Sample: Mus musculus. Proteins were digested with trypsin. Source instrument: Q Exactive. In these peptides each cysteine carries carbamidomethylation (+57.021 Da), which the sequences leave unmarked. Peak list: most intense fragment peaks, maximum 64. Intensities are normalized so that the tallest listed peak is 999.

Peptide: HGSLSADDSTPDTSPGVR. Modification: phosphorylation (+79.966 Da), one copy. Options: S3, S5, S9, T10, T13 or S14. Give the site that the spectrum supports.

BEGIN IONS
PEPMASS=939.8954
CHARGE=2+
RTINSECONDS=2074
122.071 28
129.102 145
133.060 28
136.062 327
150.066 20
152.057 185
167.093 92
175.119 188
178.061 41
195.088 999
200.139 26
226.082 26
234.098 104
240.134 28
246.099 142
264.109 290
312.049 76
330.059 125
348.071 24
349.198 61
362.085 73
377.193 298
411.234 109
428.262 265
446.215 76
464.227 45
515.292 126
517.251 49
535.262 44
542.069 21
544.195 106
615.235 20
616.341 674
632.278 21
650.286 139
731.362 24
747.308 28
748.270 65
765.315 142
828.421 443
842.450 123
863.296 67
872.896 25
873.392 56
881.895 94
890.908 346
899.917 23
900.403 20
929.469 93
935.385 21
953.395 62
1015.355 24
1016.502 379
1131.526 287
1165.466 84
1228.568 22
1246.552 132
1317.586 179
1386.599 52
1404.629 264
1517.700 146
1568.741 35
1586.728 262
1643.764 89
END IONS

The modified site is S3, giving HGS(ph)LSADDSTPDTSPGVR. S3 fits b3 at 362.085, y14 at 1404.629 and y15 at 1517.700; the alternative, S5, fails to. It is S3, and not S9, that fits y10 at 1016.502, y11 at 1131.526 and y14 at 1404.629. Looking at y10 at 1016.502, y11 at 1131.526 and y14 at 1404.629, the match is with S3, not with T10.

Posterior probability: 98%
What each peak is:
167.093 a2
175.119 y1
195.088 b2
264.109 b3-H3PO4
362.085 b3
377.193 b4-H3PO4
411.234 y4-NH3
428.262 y4
464.227 b5-H3PO4
515.292 y5
535.262 b6-H3PO4
544.195 b5-H2O
616.341 y6
650.286 b7-H3PO4
731.362 y7
748.270 b7
765.315 b8-H3PO4
828.421 y8
863.296 b8
890.908 p-H3PO4++
929.469 y9
953.395 b10-H3PO4
1016.502 y10
1131.526 y11
1165.466 b12-H3PO4
1246.552 y12
1317.586 y13
1404.629 y14
1517.700 y15
1586.728 y16-H3PO4
1643.764 y17-H3PO4